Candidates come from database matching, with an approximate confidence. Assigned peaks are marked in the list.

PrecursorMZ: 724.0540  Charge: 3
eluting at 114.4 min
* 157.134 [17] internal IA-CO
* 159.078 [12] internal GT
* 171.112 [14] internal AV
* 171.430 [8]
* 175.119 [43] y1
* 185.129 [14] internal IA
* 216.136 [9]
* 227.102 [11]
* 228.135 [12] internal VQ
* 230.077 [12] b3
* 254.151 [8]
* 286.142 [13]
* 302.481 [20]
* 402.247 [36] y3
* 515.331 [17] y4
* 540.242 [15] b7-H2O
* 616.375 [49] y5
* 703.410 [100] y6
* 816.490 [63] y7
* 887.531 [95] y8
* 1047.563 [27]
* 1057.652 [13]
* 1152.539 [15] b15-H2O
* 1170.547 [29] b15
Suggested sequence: GGDAGTVGAVAADAGIALSTLVQR (fairly confident, 90%)
Modifications: none | Elemental formula: C91H156N28O33 | Bonds covered: 9 of 23 | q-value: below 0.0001 | Precursor neutral mass: 2169.140 Da

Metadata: Species of origin: Microbacterium sp. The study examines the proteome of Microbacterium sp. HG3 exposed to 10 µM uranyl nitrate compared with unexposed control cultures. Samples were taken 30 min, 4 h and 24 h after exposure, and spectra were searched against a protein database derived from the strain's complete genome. Experimental condition: strain: HG3. For digestion, trypsin was used. Acquisition was done on Q Exactive HF.